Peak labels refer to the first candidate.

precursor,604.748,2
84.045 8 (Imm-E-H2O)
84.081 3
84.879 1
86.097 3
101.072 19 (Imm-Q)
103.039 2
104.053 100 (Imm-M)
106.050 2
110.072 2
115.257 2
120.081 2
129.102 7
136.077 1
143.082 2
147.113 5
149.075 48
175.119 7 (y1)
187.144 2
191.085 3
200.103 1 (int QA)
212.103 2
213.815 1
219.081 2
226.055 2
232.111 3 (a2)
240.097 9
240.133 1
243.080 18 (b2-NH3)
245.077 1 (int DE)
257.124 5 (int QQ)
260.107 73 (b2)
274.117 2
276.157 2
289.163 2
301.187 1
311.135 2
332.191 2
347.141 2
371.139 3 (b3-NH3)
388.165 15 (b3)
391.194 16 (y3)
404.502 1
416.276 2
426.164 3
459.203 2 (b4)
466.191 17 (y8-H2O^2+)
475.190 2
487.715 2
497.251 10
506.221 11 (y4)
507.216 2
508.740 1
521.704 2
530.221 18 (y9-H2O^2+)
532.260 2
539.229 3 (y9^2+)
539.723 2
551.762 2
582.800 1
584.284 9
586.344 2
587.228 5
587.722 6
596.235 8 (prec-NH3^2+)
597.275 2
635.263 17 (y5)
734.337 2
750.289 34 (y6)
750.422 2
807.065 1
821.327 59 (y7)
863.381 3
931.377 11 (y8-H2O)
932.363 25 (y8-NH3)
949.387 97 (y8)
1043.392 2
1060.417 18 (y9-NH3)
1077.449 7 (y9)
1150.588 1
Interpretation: MQQADEDSER
Confidence in the match: 0.99
Mods: none; Elemental formula: C45H73N15O22S; Calculated monoisotopic mass: 1207.4775 Da; Intensity explained: 76%; Cleavages seen: 8 of 9; From protein: Interferon-induced protein with tetratricopeptide repeats 2 (IFIT2, P09913); Location: 446-455; Organism: Homo sapiens; Precursor neutral mass: 1207.481 Da

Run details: The sample under study is from Homo sapiens. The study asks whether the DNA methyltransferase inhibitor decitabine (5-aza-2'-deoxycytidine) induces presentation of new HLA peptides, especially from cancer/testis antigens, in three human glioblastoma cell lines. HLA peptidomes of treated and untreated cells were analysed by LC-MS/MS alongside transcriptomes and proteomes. Experimental condition: material: glioblastoma cell line cells. Method used for fragmentation: HCD.